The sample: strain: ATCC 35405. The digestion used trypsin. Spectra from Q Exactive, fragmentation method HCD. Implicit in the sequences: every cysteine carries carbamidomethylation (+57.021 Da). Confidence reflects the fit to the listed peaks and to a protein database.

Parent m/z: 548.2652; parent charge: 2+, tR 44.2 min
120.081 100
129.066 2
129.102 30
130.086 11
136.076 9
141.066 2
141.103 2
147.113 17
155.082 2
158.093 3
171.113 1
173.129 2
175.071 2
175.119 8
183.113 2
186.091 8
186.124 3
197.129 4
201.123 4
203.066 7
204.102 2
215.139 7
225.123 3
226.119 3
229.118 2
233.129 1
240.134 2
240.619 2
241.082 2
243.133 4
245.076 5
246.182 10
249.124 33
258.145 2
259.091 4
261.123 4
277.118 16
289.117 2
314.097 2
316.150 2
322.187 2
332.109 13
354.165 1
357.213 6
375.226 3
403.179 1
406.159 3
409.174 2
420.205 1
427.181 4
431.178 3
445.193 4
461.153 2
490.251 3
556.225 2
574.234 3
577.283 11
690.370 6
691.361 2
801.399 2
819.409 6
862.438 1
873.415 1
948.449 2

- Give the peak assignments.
  imm F	120.081
y1-H2O	129.102
y1-NH3	130.086
y1	147.113
internal-IS-CO	173.129
internal-SD-CO	175.071
internal-IS-H2O	183.113
internal-IS	201.123
internal-SD	203.066
internal-EI-CO	215.139
internal-EI-H2O	225.123
internal-EV	229.118
internal-EE-H2O	241.082
internal-EI	243.133
internal-DE	245.076
y2	246.182
a2	249.124
internal-EE	259.091
b2	277.118
internal-SDE-H2O	314.097
internal-ISD	316.150
internal-SDE	332.109
y3-H2O	357.213
y3	375.226
b3	406.159
internal-SDEV	431.178
internal-EISD	445.193
y4	490.251
y5	577.283
y6	690.370
y7-H2O	801.399
y7	819.409
y8	948.449

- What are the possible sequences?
    FEEISDEVK - 0.99

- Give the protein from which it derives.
  P-type Zn(2+) transporter (cadA, Q73MX2), residues 519 to 527.

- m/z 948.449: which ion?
  That's y8 at m/z 948.449, in other words the last 8 residues (EEISDEVK), charge 1+.

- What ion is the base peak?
  m/z 120.081 = imm F; the immonium ion of phenylalanine.

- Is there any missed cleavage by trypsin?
  Zero.